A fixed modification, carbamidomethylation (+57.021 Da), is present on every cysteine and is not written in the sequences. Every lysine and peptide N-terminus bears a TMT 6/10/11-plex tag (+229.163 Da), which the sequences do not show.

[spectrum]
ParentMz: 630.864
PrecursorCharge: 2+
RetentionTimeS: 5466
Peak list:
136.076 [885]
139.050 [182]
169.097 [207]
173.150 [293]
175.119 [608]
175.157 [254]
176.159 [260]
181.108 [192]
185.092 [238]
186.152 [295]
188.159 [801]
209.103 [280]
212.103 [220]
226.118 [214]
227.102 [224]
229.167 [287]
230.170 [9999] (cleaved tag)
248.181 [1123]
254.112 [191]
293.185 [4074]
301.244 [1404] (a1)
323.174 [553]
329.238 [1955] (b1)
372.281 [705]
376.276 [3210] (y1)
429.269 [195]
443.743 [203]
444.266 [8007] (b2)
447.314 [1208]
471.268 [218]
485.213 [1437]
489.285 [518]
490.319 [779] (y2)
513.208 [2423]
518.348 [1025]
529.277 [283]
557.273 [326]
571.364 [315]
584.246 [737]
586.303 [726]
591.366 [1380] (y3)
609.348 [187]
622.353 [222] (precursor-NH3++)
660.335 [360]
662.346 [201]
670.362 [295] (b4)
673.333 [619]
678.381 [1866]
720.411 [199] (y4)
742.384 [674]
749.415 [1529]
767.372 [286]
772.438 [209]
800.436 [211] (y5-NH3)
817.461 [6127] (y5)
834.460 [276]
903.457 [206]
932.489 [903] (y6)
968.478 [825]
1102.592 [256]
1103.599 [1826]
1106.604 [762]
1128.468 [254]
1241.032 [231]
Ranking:
* VDPETNK | confident
Mods: only the fixed ones; Intensity explained: 52%; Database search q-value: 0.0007; Precursor neutral mass: 1259.713 Da

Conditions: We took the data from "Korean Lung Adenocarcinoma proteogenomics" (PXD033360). Sample from Homo sapiens. Recorded for this sample: material: lung tissue; clinical group: never-smoker lung adenocarcinoma without EGFR or ALK alteration; extract: tryptic peptides, high-pH reversed-phase fraction, global proteome; fraction: 4. Enzymatic digestion was performed using trypsin. Instrument = Q Exactive; fragmentation = HCD.